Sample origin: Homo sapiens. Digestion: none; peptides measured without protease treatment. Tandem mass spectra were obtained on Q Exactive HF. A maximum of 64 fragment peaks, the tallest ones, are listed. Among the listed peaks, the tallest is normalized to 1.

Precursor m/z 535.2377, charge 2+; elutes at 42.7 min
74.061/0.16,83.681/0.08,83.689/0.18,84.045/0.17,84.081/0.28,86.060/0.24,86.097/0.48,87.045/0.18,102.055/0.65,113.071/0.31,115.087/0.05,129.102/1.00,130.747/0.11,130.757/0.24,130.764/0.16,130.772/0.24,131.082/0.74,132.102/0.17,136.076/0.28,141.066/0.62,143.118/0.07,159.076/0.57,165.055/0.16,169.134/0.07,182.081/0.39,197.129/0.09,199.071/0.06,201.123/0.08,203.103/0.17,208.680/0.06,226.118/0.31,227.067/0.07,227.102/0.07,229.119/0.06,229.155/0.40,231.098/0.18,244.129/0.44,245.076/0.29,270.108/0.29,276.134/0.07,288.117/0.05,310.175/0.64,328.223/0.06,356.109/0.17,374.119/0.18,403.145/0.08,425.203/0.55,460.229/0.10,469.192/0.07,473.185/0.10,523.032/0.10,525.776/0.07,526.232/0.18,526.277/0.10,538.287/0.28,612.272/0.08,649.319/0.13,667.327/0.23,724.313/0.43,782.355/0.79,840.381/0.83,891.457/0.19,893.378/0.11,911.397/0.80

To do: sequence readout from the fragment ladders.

Given a precursor m/z of 535.2377 and a charge of 2+, the neutral mass equals 1068.461 Da.

The y series is read from the C-terminus and starts from water plus a proton (19.018):
y1 182.081: +163.063 = Y
y2 310.175: +128.094 = K
y3 425.203: +115.028 = D
y4 538.287: +113.084 = L/I
y5 667.327: +129.040 = E
y6 782.355: +115.028 = D
y7 911.397: +129.042 = E
Step from the final y ion to the whole peptide (MH+): 158.07 = a gap consistent with A + S, or G + T

Starting from a proton (1.007), the b series reads from the N-terminus:
b2 159.076: +158.069 = a gap consistent with A + S, or G + T
b3 288.117: +129.041 = E
b4 403.145: +115.028 = D

From these steps alone: [gap 158.069]EDELDKY. I and L are not distinguished.

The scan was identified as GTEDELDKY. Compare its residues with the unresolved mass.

GT accounts for the 158.069 gap (calc. 158.069).
Calculated mass 1068.461 Da; observed 1068.461 Da.

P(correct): 0.98
Explained peaks: imm. T at 74.06, imm. E-18 at 84.05, imm. K-17 at 84.08, imm. L/I at 86.10, imm. E at 102.06, a2 at 131.08, imm. Y at 136.08, b2-18 at 141.07, b2 at 159.08, y1 at 182.08, internal LD-28 at 201.12, internal TE-28 at 203.10, internal ED-18 at 227.07, internal LD at 229.12, internal TE at 231.10, internal DK at 244.13, internal ED at 245.08, b3-18 at 270.11, b3 at 288.12, y2 at 310.18, internal EDE-18 at 356.11, internal EDE at 374.12, b4 at 403.15, y3 at 425.20, internal DELD at 473.19, precursor-18^2+ at 526.23, y4 at 538.29, y5-18 at 649.32, y5 at 667.33, y6 at 782.36, y7-18 at 893.38, y7 at 911.40